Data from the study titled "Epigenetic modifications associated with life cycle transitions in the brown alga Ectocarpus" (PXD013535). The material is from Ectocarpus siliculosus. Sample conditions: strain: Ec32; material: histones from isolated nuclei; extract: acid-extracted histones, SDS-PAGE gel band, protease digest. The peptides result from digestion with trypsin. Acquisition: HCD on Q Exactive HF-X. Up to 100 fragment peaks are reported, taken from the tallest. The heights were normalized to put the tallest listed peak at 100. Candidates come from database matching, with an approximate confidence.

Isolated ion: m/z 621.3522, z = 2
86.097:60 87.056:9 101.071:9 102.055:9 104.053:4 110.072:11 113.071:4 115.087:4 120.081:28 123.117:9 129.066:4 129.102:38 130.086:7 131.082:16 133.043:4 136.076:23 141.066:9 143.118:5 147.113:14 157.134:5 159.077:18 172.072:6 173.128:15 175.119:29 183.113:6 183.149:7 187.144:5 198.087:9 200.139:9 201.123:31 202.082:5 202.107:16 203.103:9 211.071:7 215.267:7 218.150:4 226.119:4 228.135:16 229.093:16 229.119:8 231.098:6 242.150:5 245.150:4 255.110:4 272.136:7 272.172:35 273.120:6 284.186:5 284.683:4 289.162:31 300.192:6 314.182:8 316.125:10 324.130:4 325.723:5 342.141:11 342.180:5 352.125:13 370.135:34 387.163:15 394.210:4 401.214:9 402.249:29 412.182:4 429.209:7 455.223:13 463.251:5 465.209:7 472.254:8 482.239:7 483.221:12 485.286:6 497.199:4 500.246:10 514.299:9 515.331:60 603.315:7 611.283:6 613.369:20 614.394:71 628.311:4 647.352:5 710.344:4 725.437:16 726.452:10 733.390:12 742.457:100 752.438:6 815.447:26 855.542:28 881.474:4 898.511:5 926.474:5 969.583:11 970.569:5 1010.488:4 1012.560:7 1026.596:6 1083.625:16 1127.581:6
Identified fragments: [(175.119, "y1"), (289.162, "y2"), (402.249, "y3"), (515.331, "y4"), (614.394, "y5"), (742.457, "y6"), (855.542, "y7"), (969.583, "y8"), (1026.596, "y9"), (1083.625, "y10"), (159.077, "b2"), (273.120, "b4"), (387.163, "b5"), (500.246, "b6"), (628.311, "b7"), (272.136, "y2-NH3"), (725.437, "y6-NH3"), (141.066, "b2-H2O"), (198.087, "b3-H2O"), (255.110, "b4-H2O"), (370.135, "b5-NH3"), (482.239, "b6-H2O"), (483.221, "b6-NH3"), (611.283, "b7-NH3"), (710.344, "b8-NH3"), (131.082, "a2"), (472.254, "a6"), (172.072, "internal-GN"), (200.139, "internal-NI-CO"), (202.082, "internal-SGG"), (228.135, "internal-NI"), (229.093, "internal-GGN"), (242.150, "internal-IQ"), (316.125, "internal-SGGN"), (342.180, "internal-GGNI"), (86.097, "immonium L/I"), (87.056, "immonium N"), (101.071, "immonium Q")]
Call: ASGGNIQVLINR (confidence 99%)
Formula: C52H92N18O17
Precursor mass error: +0.9 ppm
Share of listed intensity explained: 55%
From protein: Ferredoxin component (Esi_0059_0038, D8LQ48)
Residues: 157-168
Taxon: Ectocarpus siliculosus
Probable second peptide in the scan: LDNGNIVLEPR, 2+, precursor 620.34. Ions: b2 229.119, y2 272.172, y3 401.214, y4 514.299, y5 613.369, y6 726.452